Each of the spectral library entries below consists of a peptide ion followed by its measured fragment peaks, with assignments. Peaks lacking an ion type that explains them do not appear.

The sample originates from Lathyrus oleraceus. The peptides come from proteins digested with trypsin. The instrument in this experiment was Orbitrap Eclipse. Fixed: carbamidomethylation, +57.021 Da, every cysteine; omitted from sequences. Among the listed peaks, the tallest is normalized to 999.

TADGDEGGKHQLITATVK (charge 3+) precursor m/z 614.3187
835.431  999 y16++ isotope, 145.097  752 a2,
834.929  599 y16++, 777.917  296 y15++ isotope,
173.092  221 b2, 777.416  213 y15++,
826.422  168 y16-NH3++, 691.394  143 y13++,
626.871  142 y12++, 129.102  112 y1-H2O,
1010.597  111 y9, 147.113  106 y1,
749.409  103 y14++ isotope, 703.839  102 b14-H2O++ isotope,
519.315  101 y5, 745.480  100 y7,
246.181  99 y2, 632.396  97 y6,
873.538  92 y8, 557.291  86 y16+++ isotope,
870.444  85 y17++, 825.926  84 y16-H2O++,
110.071  77 H immonium, 347.229  75 y3,
556.958  72 y16+++, 748.909  70 y14++,
703.339  69 b14-H2O++, 288.083  64 int. DGD,
130.086  62 y1-NH3, 288.120  59 b3,
682.387  52 y13-H2O++, 418.263  47 y4,
608.649  46 precursor-NH3+++, 598.363  39 y11++
P(correct): 0.99

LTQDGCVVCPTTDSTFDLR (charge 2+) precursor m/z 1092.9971
1152.552  999 y10, 1312.583  919 y11,
1411.651  532 y12, 288.203  376 y2,
738.378  237 y6, 1510.719  147 y13,
954.452  80 y8, 976.927  75 y17-H2O++,
853.406  73 y7, 1842.802  71 y16,
432.155  67 int. DGCV, 175.118  66 y1,
1294.571  64 y11-H2O, 1670.745  59 y14,
333.086  53 int. DGC, 325.187  52 b3-H2O,
1055.503  50 y9, 855.401  45 b8-H2O,
1727.762  42 y15, 301.115  39 int. QDG,
403.229  38 y3, 756.334  37 b7-H2O,
774.341  35 b7, 197.128  35 b2-H2O,
1134.545  34 y10-H2O, 985.930  34 y17++,
550.301  32 y4, 873.407  31 b8,
657.270  30 b6-H2O, 746.352  29 a7,
1015.425  27 b9-H2O, 675.276  26 b6,
656.799  24 y11++, 651.345  24 y5,
260.106  22 int. CV, 230.114  20 int. TQ,
215.139  20 b2, 461.143  20 int. QDGC,
317.129  19 int. GCV, 187.143  17 a2
P(correct): 0.99

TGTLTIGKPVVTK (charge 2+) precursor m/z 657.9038
728.467  999 y7, 942.598  881 y9,
841.551  640 y8, 543.351  637 y5,
260.124  393 b3, 248.161  319 y2,
456.246  304 b5-H2O, 242.114  303 b3-H2O,
648.899  228 precursor-H2O++, 355.198  194 b4-H2O,
1055.682  181 y10, 129.102  172 y1-H2O,
187.144  161 int. TL-CO, 528.346  152 y10++,
347.229  150 y3, 147.113  149 y1,
471.804  142 y9++, 671.446  127 y6,
578.870  125 y11++, 569.865  124 y11-H2O++,
569.331  118 b6-H2O, 159.076  116 b2,
474.257  114 b5, 215.139  105 int. TL,
296.197  100 int. PVV, 197.128  95 int. PV,
1067.645  92 b11, 373.209  88 b4,
607.381  85 y12++, 186.124  82 int. GK,
130.086  77 y1-NH3, 169.133  76 int. PV-CO,
232.129  65 a3
P(correct): 0.99

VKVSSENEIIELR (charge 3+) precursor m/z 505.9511
530.329  999 y4, 417.245  358 y3,
643.412  340 y5, 288.203  294 y2,
873.428  257 b8, 175.118  115 y1,
772.453  80 y6, 228.170  75 b2,
856.404  57 b8-NH3, 102.054  52 E immonium,
271.176  51 y2-NH3, 630.345  47 b6,
855.417  46 b8-H2O, 244.093  41 int. EN,
215.139  38 int. EI-CO, 986.511  38 b9,
265.668  36 y4++, 886.497  36 y7,
243.133  32 int. EI, 226.082  31 int. EN-H2O,
437.219  29 b8++, 754.443  28 y6-H2O
P(correct): 0.98

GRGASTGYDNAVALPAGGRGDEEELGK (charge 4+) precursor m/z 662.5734
657.818  999 y13++, 749.879  632 y15++,
136.075  349 Y immonium, 799.413  331 y16++,
525.734  318 b11++, 865.380  285 b9,
714.359  261 y14++, 1050.460  256 b11,
587.290  219 b7, 1314.630  194 y13,
204.133  175 y2, 979.424  114 b10,
1022.464  108 a11, 317.217  99 y3,
438.880  89 y13+++, 129.101  83 y1-H2O,
834.932  80 y17++, 490.215  78 b10++,
433.197  67 b9++, 530.267  65 b6,
609.290  64 y12++, 649.309  59 y13-NH3++,
517.225  59 b11-NH3++, 171.112  53 int. AV,
143.117  53 int. AV-CO, 147.112  51 y1,
230.076  50 int. DN, 648.812  47 y13-H2O++,
429.221  46 b5, 130.085  44 y1-NH3,
1296.621  43 y13-H2O, 1295.623  42 y26++,
186.123  42 y2-H2O, 1217.577  41 y12
P(correct): 0.99